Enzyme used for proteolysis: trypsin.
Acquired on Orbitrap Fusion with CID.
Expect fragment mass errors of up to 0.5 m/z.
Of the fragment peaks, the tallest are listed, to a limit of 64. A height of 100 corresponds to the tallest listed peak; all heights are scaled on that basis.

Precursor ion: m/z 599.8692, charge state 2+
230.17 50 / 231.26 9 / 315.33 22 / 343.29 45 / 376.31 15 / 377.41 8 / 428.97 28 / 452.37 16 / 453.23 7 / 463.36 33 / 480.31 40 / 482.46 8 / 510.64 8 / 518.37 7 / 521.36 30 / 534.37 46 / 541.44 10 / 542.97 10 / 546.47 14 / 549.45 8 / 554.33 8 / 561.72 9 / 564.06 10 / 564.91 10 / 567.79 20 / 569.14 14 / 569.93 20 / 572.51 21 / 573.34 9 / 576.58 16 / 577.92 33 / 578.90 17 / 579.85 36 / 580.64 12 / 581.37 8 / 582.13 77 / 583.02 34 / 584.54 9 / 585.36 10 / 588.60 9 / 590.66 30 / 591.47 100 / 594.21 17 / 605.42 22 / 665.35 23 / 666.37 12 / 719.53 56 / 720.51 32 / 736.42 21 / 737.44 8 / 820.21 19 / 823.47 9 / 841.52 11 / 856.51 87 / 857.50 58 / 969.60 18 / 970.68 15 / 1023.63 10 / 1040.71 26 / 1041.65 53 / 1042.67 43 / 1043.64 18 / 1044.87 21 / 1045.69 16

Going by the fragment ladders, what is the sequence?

The 2+ precursor ion, m/z 599.8692, has neutral mass 1197.724 Da.

y ions in order from the C-terminus, measured from water plus a proton (19.018):
y1 376.31: +357.29 = K(+229.16)
y2 463.36: +87.05 = S
y3 534.37: +71.01 = A
y4 605.42: +71.05 = A
y5 719.53: +114.11 = N
y6 856.51: +136.98 = H
Last y ion to MH+: 342.22 = L/I with the terminal +229.16

b series, read from the N-terminus, beginning at a proton (1.007):
b1 343.29: +342.28 = L/I with the terminal +229.16
b2 480.31: +137.02 = H
b4 665.35: +185.04 = a gap that could be A + N, or G + Q
b5 736.42: +71.07 = A
b6 823.47: +87.05 = S
Difference between MH+ less water and the last b ion: 357.25 = K(+229.16)

The peptide assignment is [+229.1629]-LHNAASK[+229.1629], for which the calculated mass is 1197.724 Da. The steps do not tell L from I, so the letters chosen there are not shown by the ladders.

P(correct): 99%
Peak annotations: 376.31 = y1 +K[+229.1629], 463.36 = y2 +S, 534.37 = y3 +A, 605.42 = y4 +A, 719.53 = y5 +N, 856.51 = y6 +H, 428.97 = y6++, 343.29 = b1 +[+229.1629]-L, 480.31 = b2 +H, 665.35 = b4 +NA, 736.42 = b5 +A, 823.47 = b6 +S, 315.33 = a1, 452.37 = a2, 590.66 = parent-H2O++, 666.37 = b4 iso1, 720.51 = y5 iso1, 737.44 = b5 iso1, 857.50 = y6 iso1